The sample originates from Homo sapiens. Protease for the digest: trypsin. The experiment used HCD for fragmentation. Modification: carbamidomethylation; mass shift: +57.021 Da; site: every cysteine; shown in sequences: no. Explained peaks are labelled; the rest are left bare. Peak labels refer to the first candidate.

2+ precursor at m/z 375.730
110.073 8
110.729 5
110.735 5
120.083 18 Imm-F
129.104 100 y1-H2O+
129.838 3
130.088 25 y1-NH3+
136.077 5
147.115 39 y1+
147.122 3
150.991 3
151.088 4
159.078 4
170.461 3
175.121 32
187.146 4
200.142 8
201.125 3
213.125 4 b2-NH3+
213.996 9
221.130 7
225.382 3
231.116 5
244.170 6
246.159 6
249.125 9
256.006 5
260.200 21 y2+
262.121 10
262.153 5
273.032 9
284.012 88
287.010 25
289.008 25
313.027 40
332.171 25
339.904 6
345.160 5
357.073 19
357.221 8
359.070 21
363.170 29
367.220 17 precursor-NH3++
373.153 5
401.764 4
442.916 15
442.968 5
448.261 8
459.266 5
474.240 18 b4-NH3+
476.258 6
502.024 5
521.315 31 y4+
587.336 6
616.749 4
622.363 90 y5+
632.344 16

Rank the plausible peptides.
1) KTFNIK: highly likely, 90%

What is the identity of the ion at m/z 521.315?
At m/z 521.315: y4+, corresponding to the last 4 residues (FNIK), charge 1+.

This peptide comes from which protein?
S-phase kinase-associated protein 1 (SKP1, P63208), residues 137 to 142.

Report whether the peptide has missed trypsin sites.
1 altogether: after K1.

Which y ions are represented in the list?
y1, y2, y4 and y5.